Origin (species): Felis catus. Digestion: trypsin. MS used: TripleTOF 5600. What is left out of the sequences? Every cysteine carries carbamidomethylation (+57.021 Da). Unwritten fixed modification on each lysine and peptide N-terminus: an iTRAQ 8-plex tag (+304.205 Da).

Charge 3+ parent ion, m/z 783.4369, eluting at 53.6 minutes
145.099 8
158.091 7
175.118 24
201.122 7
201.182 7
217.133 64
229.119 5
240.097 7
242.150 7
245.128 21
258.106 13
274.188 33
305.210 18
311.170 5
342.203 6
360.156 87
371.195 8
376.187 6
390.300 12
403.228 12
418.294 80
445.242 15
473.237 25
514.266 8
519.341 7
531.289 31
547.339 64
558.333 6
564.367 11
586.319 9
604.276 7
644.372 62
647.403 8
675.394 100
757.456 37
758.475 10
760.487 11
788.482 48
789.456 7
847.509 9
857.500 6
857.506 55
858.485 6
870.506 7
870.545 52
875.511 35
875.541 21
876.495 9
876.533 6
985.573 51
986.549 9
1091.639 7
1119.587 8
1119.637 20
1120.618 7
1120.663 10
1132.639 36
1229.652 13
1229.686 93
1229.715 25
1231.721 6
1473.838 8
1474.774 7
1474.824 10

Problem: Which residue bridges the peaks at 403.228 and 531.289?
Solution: For a gap of 128.061, the match is glutamine (Q), with residue mass 128.059.

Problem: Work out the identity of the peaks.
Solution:
175.118	y1 +R
274.188	y2 +V
403.228	y3 +E
531.289	y4 +Q
644.372	y5 +L
757.456	y6 +L
870.545	y7 +L
985.573	y8 +D
1132.639	y9 +F
1229.686	y10 +P
418.294	b1 +I
547.339	b2 +E
675.394	b3 +Q
788.482	b4 +L
875.511	b5 +S
1119.637	b7 +PF
158.091	y1-NH3
514.266	y4-NH3
857.506	b5-H2O
858.485	b5-NH3
390.300	a1
519.341	a2
647.403	a3
760.487	a4
1091.639	a7
201.122	internal-LS
217.133	internal-PF-CO
229.119	internal-DL
240.097	internal-EQ-H2O
242.150	internal-QL
245.128	internal-PF
258.106	internal-EQ
342.203	internal-DLL
360.156	internal-PFD
376.187	internal-FDL
445.242	internal-LSPF
473.237	internal-PFDL
586.319	internal-PFDLL
604.276	internal-PFPFD
305.210	cleaved tag

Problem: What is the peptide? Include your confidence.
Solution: IEQLSPFPFDLLLQEVR, 99%

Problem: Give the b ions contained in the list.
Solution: b1, b2, b3, b4, b5 and b7.

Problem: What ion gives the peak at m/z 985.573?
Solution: That's y8 at m/z 985.573, in other words the last 8 residues (DLLLQEVR), charge 1+.

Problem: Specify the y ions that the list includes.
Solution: y1, y2, y3, y4, y5, y6, y7, y8, y9 and y10.

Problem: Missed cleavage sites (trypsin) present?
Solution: No missed sites.